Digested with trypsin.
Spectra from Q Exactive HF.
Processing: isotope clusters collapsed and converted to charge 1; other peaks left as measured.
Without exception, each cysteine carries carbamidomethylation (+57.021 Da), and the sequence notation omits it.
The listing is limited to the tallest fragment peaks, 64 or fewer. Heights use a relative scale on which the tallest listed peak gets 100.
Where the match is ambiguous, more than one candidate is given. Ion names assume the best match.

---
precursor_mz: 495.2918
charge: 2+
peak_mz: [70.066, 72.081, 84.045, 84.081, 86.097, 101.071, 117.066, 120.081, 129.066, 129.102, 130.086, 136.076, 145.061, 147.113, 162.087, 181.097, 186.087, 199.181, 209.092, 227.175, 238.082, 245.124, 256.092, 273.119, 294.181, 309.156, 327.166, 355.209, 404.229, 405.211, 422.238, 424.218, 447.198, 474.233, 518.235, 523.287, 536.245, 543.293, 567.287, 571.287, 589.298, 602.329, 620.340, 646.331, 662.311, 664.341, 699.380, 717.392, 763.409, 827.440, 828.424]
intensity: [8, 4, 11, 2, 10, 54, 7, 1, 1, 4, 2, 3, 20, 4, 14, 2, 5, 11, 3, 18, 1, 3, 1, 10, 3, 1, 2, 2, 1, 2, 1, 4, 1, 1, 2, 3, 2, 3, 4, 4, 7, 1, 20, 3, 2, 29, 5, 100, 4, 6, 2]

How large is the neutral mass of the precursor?
Taking the proton mass 1.00728 off the m/z and then multiplying by 2 gives 988.569 Da.

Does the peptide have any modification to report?
None to report.

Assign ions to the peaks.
[(70.066, "imm(P)"), (72.081, "imm(V)"), (84.081, "imm(K-17)"), (86.097, "imm(L/I)"), (129.102, "y1-18"), (130.086, "y1-17"), (147.113, "y1"), (199.181, "a2"), (227.175, "b2"), (294.181, "internal VPP"), (355.209, "y3"), (422.238, "b8^2"), (447.198, "internal PPDH"), (518.235, "internal PPDHA"), (567.287, "y5"), (646.331, "y6-18"), (664.341, "y6"), (763.409, "y7")]

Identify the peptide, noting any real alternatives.
1. ILVPPDHAK | 0.99

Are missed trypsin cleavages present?
Count: 0.

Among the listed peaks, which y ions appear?
y1, y3, y5, y6 and y7.